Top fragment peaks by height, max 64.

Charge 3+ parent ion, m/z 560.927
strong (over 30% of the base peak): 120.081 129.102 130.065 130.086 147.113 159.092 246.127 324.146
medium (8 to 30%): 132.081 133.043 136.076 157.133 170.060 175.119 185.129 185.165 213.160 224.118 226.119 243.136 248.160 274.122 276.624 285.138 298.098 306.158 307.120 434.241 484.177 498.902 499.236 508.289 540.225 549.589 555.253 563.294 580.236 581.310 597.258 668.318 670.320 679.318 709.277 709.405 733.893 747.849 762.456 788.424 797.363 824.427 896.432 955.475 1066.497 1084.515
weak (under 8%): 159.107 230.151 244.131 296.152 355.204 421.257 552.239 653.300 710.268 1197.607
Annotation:
m/z 159.092: imm W
m/z 129.102: y1-H2O
m/z 324.146: b2
m/z 120.081: imm F
m/z 147.113: y1
m/z 246.127: int. C[+57.0215]I-CO
m/z 130.086: y1-NH3
m/z 581.310: y4
m/z 248.160: y2
m/z 747.849: y11(2+)
m/z 824.427: y6
m/z 484.177: b3
m/z 1084.515: y8
m/z 434.241: y3
m/z 499.236: y11(3+)+i
m/z 498.902: y11(3+)
m/z 555.253: p-NH3(3+)
m/z 670.320: y10-H2O(2+)
m/z 274.122: int. C[+57.0215]I
m/z 679.318: y10(2+)
m/z 298.098: int. HC[+57.0215]
m/z 709.405: y5
m/z 133.043: imm C(cam)
m/z 1066.497: y8-H2O
m/z 243.136: int. IE
m/z 540.225: int. HC[+57.0215]IE
m/z 563.294: y4-H2O
m/z 955.475: y7
m/z 597.258: b4
m/z 296.152: a2
m/z 355.204: y5(2+)
m/z 244.131: int. DK
m/z 230.151: y2-H2O
m/z 1197.607: y9
Match: WHC[+57.0215]IEMDKFWTK 0.99
Monoisotopic mass: 1679.7589 Da
Matched intensity: 62%
Cleavages seen: 11 of 11
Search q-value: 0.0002
Precursor neutral mass: 1679.759 Da
Stretches of unproven order: none

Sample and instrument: The sample was digested using trypsin. What were the spectra measured on? Q Exactive HF.